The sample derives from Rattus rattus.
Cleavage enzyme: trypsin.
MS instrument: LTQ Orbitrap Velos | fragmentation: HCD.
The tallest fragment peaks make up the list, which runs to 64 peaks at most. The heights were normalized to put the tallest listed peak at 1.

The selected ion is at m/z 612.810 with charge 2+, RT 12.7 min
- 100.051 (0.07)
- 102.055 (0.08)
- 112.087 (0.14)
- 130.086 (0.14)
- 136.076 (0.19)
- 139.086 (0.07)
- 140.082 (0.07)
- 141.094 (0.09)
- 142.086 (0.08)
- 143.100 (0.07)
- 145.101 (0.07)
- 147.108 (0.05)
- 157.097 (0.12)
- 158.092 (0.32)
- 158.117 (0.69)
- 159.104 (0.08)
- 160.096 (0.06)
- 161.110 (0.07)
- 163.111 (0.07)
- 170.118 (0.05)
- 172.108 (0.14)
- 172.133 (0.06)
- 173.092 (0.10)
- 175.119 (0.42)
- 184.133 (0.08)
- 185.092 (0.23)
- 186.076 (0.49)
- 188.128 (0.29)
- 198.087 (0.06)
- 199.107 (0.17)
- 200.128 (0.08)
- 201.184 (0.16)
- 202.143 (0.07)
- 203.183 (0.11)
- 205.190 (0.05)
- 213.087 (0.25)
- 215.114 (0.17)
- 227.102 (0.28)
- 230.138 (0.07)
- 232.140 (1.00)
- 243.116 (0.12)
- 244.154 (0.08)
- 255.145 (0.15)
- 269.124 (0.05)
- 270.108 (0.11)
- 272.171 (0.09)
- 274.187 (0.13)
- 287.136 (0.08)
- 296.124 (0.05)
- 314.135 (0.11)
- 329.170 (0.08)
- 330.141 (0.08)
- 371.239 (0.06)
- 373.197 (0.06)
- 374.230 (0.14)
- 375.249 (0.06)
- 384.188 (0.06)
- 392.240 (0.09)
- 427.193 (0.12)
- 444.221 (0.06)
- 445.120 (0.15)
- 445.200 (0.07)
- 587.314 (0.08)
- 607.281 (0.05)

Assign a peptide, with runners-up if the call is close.
(+304.21)-SPEYPDGR - 0.99

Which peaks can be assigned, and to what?
175.119 -> y1; 232.140 -> y2; 444.221 -> y4; 607.281 -> y5; 392.240 -> b1; 158.092 -> y1-NH3; 215.114 -> y2-NH3; 330.141 -> y3-NH3; 427.193 -> y4-NH3; 270.108 -> int. PDG; 102.055 -> Imm-E; 112.087 -> Imm-R-NH3; 136.076 -> Imm-Y